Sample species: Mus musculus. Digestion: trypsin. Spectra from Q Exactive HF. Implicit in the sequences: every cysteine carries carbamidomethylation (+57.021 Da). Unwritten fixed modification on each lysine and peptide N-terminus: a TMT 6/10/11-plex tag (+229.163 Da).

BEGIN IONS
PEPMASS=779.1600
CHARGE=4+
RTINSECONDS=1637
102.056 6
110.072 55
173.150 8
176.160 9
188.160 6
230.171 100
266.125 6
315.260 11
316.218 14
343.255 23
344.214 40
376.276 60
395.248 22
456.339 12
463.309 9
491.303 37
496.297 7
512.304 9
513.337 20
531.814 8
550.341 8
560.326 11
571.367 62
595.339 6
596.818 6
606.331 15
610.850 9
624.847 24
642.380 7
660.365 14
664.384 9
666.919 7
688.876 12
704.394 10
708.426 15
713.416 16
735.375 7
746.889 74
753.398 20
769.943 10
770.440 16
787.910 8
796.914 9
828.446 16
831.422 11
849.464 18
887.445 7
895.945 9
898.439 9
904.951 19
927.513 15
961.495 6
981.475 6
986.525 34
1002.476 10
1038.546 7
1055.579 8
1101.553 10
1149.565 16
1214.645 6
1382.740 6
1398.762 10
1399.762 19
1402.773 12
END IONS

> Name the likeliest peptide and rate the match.
KSDTTAGEAGESSELHQVDAEHK - 99%

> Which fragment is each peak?
376.276 → y1
513.337 → y2
642.380 → y3
713.416 → y4
828.446 → y5
927.513 → y6
1055.579 → y7
596.818 → y8++
395.248 → b3++
496.297 → b5++
531.814 → b6++
560.326 → b7++
624.847 → b8++
660.365 → b9++
688.876 → b10++
753.398 → b11++
796.914 → b12++
904.951 → b14++
961.495 → b15++
1038.546 → y7-NH3
787.910 → b12-H2O++
831.422 → b13-H2O++
895.945 → b14-H2O++
102.056 → imm(E)
110.072 → imm(H)
230.171 → intact tag

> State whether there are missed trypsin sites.
1, after K1.

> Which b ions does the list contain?
b3, b5, b6, b7, b8, b9, b10, b11, b12, b14 and b15.

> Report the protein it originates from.
EH domain-binding protein 1-like protein 1 (Ehbp1l1, Q99MS7), residues 401 to 423.

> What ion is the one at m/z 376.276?
That's y1 at m/z 376.276, in other words the last residue (K), charge 1+.